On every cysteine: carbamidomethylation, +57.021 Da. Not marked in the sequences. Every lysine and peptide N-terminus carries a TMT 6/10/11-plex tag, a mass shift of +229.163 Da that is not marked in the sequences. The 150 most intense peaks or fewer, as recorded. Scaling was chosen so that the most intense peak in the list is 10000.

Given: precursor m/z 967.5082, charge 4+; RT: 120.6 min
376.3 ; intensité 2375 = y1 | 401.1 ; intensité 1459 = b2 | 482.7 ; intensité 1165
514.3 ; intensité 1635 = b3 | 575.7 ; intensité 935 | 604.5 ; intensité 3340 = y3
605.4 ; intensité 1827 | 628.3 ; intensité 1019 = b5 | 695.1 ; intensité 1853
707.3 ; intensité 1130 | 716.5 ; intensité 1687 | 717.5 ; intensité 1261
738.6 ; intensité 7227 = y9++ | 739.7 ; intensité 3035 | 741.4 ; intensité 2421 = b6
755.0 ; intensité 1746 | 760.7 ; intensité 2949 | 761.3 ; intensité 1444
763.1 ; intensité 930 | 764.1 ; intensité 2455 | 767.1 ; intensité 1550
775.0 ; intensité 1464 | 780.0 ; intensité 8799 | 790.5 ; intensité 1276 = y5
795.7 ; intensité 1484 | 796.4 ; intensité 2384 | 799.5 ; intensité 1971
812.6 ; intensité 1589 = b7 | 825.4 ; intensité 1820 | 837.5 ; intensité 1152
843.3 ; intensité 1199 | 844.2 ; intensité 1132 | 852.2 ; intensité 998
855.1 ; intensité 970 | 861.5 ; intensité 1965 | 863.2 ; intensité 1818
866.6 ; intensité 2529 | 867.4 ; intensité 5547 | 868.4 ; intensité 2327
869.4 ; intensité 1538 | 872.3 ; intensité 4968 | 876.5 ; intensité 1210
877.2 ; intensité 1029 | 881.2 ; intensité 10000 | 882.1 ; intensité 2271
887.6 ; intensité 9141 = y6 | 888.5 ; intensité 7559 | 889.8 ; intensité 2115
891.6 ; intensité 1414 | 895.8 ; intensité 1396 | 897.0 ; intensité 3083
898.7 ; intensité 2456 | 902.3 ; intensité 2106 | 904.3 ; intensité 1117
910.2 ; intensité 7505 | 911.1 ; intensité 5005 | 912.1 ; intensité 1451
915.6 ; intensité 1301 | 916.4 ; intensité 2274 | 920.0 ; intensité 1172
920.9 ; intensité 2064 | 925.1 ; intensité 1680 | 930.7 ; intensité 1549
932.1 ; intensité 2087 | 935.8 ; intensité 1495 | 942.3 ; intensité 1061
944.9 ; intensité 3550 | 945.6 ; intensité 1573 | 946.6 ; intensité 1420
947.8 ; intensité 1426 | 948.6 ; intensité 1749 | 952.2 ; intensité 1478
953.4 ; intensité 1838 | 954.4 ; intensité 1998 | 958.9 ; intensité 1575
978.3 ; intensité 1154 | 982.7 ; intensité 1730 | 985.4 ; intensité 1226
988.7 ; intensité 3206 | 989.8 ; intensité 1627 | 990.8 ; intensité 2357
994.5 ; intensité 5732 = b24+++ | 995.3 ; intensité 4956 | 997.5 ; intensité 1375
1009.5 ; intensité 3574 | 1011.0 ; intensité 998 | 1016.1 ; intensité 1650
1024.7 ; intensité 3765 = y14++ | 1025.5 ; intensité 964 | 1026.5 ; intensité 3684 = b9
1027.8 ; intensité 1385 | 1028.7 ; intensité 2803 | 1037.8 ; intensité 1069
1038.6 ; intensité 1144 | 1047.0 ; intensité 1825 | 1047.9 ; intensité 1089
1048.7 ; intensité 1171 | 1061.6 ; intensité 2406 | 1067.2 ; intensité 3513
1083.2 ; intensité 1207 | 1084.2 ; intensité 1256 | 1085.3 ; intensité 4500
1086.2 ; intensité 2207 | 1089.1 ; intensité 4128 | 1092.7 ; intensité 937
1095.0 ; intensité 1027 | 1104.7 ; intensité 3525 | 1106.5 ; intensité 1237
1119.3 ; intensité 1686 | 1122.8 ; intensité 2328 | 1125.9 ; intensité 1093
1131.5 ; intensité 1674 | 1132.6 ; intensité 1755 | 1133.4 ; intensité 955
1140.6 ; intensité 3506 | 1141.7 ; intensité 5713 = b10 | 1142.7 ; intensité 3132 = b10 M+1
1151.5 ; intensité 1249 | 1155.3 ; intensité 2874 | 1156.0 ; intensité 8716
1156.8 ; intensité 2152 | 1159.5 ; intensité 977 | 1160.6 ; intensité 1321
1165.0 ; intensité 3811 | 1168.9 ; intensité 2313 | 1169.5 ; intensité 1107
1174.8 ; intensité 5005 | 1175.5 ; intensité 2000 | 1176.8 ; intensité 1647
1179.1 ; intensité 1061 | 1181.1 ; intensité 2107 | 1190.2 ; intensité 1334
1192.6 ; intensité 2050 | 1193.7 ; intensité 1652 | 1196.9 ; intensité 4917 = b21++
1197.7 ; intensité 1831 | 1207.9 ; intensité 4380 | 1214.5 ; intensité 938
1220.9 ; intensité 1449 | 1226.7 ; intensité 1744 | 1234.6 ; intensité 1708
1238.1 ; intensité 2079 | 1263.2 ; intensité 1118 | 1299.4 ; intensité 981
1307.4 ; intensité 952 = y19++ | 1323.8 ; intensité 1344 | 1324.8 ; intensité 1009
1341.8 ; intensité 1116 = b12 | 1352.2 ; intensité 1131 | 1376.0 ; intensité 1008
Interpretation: GNLGGIAVDDISINNHISQEDCAKPADLDK [90%]
Formula: C156[13C]12H275N42[15N]3O56S
Backbone bonds with an ion: 15 of 29
Protein match: Neuropilin-1 (NRP1, O14786)
Species: Homo sapiens
Measured neutral mass: 3866.004 Da

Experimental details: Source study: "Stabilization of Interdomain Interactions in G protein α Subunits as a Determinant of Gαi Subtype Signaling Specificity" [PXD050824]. Organism of origin: Homo sapiens. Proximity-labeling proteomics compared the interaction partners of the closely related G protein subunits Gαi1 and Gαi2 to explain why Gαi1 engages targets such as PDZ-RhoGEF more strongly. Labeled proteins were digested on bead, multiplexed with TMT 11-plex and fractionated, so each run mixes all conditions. Enzyme used for proteolysis: trypsin. Fragmentation was carried out by CID, with Orbitrap Fusion as the instrument. Fragment tolerance: 0.5 m/z.